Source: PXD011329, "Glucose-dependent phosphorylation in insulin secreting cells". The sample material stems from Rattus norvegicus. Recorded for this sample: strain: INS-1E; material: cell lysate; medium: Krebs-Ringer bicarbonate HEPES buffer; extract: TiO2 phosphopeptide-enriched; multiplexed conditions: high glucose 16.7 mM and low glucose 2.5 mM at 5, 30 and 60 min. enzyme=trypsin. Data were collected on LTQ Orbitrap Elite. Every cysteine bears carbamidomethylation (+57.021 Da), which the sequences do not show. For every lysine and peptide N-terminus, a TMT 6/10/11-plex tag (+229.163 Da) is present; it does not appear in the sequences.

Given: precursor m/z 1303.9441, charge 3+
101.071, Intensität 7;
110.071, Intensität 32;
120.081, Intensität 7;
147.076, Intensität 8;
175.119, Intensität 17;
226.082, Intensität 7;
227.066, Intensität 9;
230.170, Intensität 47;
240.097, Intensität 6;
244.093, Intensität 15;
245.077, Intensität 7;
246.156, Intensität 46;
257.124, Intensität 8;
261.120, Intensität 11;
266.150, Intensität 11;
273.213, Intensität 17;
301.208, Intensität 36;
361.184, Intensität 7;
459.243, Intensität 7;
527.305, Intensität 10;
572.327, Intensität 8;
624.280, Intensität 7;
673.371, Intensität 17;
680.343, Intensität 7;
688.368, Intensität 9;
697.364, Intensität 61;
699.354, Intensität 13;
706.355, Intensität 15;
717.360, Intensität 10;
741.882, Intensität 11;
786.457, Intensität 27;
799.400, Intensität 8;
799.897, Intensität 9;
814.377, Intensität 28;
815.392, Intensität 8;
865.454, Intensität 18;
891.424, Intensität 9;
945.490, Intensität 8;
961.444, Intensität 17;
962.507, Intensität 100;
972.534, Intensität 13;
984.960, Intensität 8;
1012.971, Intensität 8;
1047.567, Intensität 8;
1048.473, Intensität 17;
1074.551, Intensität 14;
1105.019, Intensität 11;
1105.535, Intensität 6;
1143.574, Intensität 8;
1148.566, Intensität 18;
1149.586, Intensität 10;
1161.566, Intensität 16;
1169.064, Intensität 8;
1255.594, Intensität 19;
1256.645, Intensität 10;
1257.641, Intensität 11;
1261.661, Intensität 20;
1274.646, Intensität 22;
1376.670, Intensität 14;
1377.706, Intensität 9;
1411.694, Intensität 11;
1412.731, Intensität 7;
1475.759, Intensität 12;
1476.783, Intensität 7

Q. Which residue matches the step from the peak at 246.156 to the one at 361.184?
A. The spacing comes out at 115.028. That corresponds to aspartate (D), residue mass 115.027.

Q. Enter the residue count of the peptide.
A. 36 amino acid residues.

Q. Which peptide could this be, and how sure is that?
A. {"APEGDDFLSLHADS[Phospho]DGEGALQVDLGEPPAPPAADAR": 0.99}

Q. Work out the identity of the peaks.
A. 101.071 = imm(Q), 110.071 = imm(H), 120.081 = imm(F), 175.119 = y_1, 226.082 = internal-GEG-H2O, 230.170 = whole tag, 244.093 = internal-GEG, 246.156 = y_2, 266.150 = internal-PPA, 273.213 = a_1, 301.208 = b_1, 361.184 = y_3, 527.305 = b_3, 680.343 = y_7-NH3, 697.364 = y_7, 699.354 = b_5, 706.355 = b_11^2, 741.882 = b_12^2, 799.400 = b_13^2, 799.897 = b_13^2+i, 814.377 = b_6, 865.454 = y_9, 891.424 = b_15-H3PO4^2, 945.490 = y_10-NH3, 961.444 = b_7, 962.507 = y_10, 1012.971 = b_18-H3PO4^2, 1048.473 = b_19-H3PO4^2, 1074.551 = b_8, 1105.019 = b_20-H3PO4^2, 1143.574 = b_9-H2O, 1148.566 = y_12, 1161.566 = b_9, 1169.064 = b_21-H3PO4^2, 1256.645 = b_10-H2O, 1257.641 = b_10-H2O+i, 1261.661 = y_13, 1274.646 = b_10, 1376.670 = y_14, 1411.694 = b_11, 1475.759 = y_15

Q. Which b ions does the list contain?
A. b1, b3, b5, b6, b7, b8, b9, b10, b11, b12 and b13.

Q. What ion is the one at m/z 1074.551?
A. Ion: b_8. m/z: 1074.551. Corresponds to the first 8 residues (APEGDDFL), charge 1+.